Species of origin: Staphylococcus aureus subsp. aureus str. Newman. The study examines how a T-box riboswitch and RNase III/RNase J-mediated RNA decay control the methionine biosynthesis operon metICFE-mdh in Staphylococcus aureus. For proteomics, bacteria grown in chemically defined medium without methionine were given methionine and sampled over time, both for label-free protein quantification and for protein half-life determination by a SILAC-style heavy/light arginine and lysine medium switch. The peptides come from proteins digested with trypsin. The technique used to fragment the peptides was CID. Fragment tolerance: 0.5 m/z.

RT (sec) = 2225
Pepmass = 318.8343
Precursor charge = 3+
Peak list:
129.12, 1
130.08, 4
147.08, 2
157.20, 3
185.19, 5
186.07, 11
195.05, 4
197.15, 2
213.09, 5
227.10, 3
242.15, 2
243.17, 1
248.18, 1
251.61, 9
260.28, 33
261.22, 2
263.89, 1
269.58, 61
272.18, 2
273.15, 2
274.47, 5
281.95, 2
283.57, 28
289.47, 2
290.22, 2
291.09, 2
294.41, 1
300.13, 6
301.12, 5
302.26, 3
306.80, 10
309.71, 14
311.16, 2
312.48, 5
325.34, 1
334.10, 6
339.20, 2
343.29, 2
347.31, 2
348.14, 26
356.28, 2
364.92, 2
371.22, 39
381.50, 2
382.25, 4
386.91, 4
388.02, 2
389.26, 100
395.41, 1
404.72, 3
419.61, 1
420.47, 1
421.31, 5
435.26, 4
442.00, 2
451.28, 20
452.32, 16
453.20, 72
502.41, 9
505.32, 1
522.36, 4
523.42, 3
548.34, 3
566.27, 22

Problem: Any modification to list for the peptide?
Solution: None.

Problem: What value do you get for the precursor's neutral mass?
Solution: 953.481 Da, obtained as 3 × (m/z − 1.00728).

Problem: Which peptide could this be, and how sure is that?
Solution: DHEALEIK - 0.99

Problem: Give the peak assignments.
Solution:
260.28: y2
389.26: y3
502.41: y4
251.61: y4(2+)
382.25: b3
453.20: b4
227.10: b4(2+)
566.27: b5
283.57: b5(2+)
348.14: b6(2+)
404.72: b7(2+)
371.22: y3-18

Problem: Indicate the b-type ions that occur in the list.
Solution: b3, b4, b5, b6 and b7.

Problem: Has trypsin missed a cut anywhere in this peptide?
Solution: Count: 0.

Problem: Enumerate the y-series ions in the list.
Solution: y2, y3 and y4.